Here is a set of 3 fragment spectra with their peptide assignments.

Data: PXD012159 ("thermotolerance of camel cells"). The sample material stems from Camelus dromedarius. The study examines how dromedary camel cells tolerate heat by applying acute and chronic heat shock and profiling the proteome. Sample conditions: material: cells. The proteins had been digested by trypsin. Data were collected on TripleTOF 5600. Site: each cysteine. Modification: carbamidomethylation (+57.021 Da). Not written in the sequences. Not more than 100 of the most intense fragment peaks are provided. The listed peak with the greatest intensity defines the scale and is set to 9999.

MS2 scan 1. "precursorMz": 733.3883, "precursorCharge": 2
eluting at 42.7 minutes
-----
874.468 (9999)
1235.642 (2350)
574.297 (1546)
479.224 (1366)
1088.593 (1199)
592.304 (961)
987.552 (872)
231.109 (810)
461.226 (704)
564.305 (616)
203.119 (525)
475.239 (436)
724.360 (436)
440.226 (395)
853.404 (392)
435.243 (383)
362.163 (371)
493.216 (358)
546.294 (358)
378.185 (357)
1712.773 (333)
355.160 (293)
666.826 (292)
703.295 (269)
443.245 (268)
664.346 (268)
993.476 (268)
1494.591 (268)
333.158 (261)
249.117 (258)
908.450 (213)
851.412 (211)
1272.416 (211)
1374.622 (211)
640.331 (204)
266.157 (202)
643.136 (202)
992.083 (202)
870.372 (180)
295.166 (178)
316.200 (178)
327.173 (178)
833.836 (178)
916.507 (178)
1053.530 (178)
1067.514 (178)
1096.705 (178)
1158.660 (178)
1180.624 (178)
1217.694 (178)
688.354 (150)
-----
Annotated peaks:
y_5: 664.346
y_7 +PL: 874.468
y_8 +I: 987.552
y_9 +T: 1088.593
y_10 +F: 1235.642
b_2 +VM: 231.109
b_3 +F: 378.185
b_4 +T: 479.224
b_5 +I: 592.304
b_8 +PLN: 916.507
y_10-H2O: 1217.694
b_4-H2O: 461.226
b_5-H2O: 574.297
a_2: 203.119
precursor-H2O 2+: 724.360
int FT: 249.117
Candidate peptides:
  VMFTIPLNDIFR [very strong]

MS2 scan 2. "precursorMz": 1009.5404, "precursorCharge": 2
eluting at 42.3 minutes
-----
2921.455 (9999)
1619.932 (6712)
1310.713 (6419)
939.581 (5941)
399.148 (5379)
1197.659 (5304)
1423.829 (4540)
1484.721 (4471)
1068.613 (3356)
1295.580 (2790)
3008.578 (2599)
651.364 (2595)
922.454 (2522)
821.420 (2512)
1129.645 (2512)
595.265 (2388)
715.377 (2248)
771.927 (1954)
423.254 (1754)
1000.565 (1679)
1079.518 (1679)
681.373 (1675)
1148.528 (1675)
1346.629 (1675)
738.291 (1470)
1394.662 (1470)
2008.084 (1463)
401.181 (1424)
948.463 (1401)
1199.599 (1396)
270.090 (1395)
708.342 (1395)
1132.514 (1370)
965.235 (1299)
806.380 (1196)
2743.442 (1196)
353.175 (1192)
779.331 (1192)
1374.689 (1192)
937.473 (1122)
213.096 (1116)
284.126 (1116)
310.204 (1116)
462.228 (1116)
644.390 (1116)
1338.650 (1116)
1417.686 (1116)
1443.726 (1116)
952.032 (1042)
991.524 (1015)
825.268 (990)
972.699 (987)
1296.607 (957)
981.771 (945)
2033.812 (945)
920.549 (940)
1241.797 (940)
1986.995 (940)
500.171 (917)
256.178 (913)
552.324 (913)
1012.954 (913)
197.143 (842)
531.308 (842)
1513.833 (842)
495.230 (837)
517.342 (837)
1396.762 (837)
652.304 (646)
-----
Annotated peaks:
y_5: 531.308
y_6 +L: 644.390
y_9 +PVV: 939.581
y_10 +E: 1068.613
y_11 +E: 1197.659
y_12 +L: 1310.713
y_13 +L: 1423.829
y_15 +PV: 1619.932
y_18 2+ +PGE: 952.032
b_4: 399.148
b_6 +PV: 595.265
b_7 +L: 708.342
b_8 +L: 821.420
b_10 +EE: 1079.518
b_13 +PVV: 1374.689
precursor-H2O 2+: 1000.565
int PGE: 284.126
int PVL: 310.204
int PVLLEE: 681.373
Candidate peptides:
  DPGEPVLLEEPVVLALAEK [very strong]

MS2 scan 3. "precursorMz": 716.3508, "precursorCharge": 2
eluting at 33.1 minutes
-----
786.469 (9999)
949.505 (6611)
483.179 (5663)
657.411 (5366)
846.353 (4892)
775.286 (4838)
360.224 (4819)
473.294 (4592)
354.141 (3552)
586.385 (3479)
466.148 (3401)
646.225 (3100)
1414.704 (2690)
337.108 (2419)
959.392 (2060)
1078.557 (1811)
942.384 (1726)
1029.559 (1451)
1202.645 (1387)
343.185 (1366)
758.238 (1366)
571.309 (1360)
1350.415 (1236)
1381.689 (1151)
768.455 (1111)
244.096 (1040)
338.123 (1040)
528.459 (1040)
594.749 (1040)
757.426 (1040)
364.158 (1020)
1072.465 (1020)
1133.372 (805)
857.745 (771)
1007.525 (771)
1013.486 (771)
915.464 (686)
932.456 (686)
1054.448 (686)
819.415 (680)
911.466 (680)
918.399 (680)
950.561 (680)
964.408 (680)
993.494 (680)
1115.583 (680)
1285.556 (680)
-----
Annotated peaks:
y_3 +NVK: 360.224
y_4 +L: 473.294
y_5 +L: 586.385
y_6 +A: 657.411
y_7 +E: 786.469
y_8 +Y: 949.505
y_9 +E: 1078.557
b_3 +(pyro)-QNQ: 354.141
b_4 +E: 483.179
b_5 +Y: 646.225
b_6 +E: 775.286
b_7 +A: 846.353
b_8 +L: 959.392
b_9 +L: 1072.465
b_11 +NV: 1285.556
y_3-NH3: 343.185
y_7-H2O: 768.455
y_8-NH3: 932.456
b_3-NH3: 337.108
b_4-NH3: 466.148
b_6-NH3: 758.238
b_8-NH3: 942.384
b_9-H2O: 1054.448
Candidate peptides:
  (pyro)-QNQEYEALLNVK [very strong]